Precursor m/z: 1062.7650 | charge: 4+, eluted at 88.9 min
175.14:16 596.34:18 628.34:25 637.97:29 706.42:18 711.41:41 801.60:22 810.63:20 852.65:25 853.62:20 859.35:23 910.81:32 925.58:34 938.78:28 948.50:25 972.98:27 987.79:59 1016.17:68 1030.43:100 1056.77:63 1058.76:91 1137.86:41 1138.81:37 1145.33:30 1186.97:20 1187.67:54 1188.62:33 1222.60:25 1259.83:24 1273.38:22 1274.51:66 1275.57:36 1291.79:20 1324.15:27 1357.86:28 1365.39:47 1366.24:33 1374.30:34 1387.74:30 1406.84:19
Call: TSLGPN[+0.9840]GLDKMMVDKDGDVTITNDGATILSMMDVDHQIAK (moderate); TSLGPNGLDKMMVDKDGDVTITNDGATILSMMDVDHQIAK picked at isotope +1 (very weak)
The extra dalton could be deamidation or an isotope peak.
Matched peaks for the leading candidate: y_5 at 596.34; b_7 at 628.34; y_11^2 at 637.97; y_6 at 711.41; y_14^2 at 801.60; y_7 at 810.63; b_16^2 at 852.65; y_8 at 925.58; b_18^2 at 938.78; y_9 at 1056.77; y_21^2 at 1137.86; b_22^2 at 1145.33; y_22^2 at 1186.97; y_10 at 1187.67; y_10 M+1 at 1188.62; y_24^2 at 1273.38; y_11 at 1274.51; y_11 M+1 at 1275.57; b_26^2 at 1324.15; y_12 at 1387.74

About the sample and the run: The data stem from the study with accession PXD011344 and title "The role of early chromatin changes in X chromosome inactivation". The sample under study is from Mus musculus. Experimental condition: strain: TX1072 female embryonic stem cell line or derived clone; material: embryonic stem cell nuclear extract; extract: anti-FLAG immunoprecipitation, on-bead digest. Digestion: trypsin. Instrument: Orbitrap Fusion (fragmentation by HCD). Fragment m/z values are accurate only to about 0.5.